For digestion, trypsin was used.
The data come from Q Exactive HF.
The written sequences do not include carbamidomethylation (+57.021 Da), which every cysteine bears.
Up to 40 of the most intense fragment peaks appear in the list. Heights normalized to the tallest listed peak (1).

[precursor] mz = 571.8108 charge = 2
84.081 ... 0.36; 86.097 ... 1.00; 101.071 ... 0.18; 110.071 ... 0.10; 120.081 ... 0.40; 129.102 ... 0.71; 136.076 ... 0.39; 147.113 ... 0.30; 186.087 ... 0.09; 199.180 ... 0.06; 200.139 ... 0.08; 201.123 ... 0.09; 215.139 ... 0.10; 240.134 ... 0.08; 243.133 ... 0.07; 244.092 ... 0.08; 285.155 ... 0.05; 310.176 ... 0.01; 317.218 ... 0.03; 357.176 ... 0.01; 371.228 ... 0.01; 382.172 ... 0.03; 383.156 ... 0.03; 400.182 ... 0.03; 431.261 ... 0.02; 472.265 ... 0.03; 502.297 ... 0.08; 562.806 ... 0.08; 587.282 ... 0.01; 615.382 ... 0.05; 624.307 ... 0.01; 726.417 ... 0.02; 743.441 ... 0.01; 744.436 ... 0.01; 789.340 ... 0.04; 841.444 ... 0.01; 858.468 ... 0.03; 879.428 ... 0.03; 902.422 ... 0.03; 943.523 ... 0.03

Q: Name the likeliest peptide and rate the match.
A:
1. QGVDQLANAVK (99%)

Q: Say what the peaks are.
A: 84.081 is imm(K-NH3); 86.097 is imm(L/I); 101.071 is a1+; 129.102 is y1-H2O+; 147.113 is y1+; 186.087 is b2+; 244.092 is int. DQ; 285.155 is b3+; 317.218 is y3+; 357.176 is int. DQL; 382.172 is b4-H2O+; 383.156 is b4-NH3+; 400.182 is b4+; 431.261 is y4+; 502.297 is y5+; 562.806 is p-H2O++; 615.382 is y6+; 726.417 is y7-NH3+; 743.441 is y7+; 841.444 is y8-NH3+; 858.468 is y8+; 879.428 is b9-H2O+

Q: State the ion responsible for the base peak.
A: The peak at m/z 86.097 is imm(L/I): the immonium ion of leucine or isoleucine.